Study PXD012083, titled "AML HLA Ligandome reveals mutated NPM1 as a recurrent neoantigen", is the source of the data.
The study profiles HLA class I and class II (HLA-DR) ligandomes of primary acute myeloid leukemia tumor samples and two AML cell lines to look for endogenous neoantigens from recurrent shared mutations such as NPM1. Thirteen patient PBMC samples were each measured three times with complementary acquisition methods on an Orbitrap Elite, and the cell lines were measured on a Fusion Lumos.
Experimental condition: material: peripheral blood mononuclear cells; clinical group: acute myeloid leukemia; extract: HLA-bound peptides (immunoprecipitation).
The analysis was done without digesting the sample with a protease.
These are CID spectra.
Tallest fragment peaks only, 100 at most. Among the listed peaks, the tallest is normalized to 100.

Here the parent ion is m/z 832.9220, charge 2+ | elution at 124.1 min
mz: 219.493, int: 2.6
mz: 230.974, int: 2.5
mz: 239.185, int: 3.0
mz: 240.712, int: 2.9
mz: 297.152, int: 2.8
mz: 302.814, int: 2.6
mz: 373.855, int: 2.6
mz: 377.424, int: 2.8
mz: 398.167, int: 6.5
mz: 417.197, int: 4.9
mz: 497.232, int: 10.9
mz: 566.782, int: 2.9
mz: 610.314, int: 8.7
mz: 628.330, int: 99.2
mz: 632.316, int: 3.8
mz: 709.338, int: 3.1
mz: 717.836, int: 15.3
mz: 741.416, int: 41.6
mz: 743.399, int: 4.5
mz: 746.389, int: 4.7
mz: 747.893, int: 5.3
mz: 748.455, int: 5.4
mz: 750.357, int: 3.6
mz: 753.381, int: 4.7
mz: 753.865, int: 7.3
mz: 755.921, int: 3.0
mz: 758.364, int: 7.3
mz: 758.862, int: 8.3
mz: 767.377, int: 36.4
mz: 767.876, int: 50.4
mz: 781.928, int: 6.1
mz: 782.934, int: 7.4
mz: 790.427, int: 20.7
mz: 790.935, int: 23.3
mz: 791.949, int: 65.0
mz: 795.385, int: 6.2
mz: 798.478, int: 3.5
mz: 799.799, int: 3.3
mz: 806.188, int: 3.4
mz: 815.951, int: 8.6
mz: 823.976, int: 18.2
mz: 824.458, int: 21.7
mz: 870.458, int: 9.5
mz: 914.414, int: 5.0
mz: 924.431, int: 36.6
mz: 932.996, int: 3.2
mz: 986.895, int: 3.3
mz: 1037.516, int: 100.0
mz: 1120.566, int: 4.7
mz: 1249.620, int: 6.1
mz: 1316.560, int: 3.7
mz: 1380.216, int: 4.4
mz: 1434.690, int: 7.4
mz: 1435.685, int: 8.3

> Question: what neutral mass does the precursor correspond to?
(m/z − 1.00728) × 2 = 1663.829 Da.

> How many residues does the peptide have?
It has 15 residues.

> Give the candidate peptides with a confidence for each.
#1 SSLEKSYELPDGQVI 99%

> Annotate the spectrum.
int(PDGQ) = 398.167 | b4 = 417.197 | int(PDGQV) = 497.232 | y6-H2O = 610.314 | y6 = 628.330 | b6 = 632.316 | b13-NH3(2+) = 709.338 | b13(2+) = 717.836 | y7 = 741.416 | b14-H2O(2+) = 758.364 | b14-NH3(2+) = 758.862 | b14(2+) = 767.377 | b14(2+) 13C = 767.876 | b7 = 795.385 | y8 = 870.458 | b8 = 924.431 | b9 = 1037.516 | y10 = 1120.566 | b13 = 1434.690 | b13 13C = 1435.685

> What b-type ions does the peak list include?
b4, b6, b7, b8, b9, b13 and b14.